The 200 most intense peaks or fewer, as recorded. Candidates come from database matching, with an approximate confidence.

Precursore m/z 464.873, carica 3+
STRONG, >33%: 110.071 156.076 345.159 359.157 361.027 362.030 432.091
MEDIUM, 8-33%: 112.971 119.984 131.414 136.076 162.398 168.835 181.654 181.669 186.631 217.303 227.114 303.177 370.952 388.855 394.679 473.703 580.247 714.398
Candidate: HEQGAGHAASGYAH - high
PTMs: none
Theoretical neutral mass: 1391.5967 Da
Cleavages seen: 6 of 13
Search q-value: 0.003
From protein: Acetolactate synthase large subunit IlvB1 (ilvB1, P9WG41)
Residues: 84-97
Organism: Mycobacterium tuberculosis
Peptide ends: one end was not made by the enzyme
Peaks accounted for: 110.071 imm. H, 136.076 imm. Y, 156.076 y1+, 227.114 y2+, 359.157 b7++, 394.679 b8++, 473.703 b10++, 580.247 b6+

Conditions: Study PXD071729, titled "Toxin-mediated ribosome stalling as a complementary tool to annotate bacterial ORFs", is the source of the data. The analysed material came from Mycobacterium tuberculosis H37Rv. The sample was digested using trypsin. Source instrument: Orbitrap Eclipse.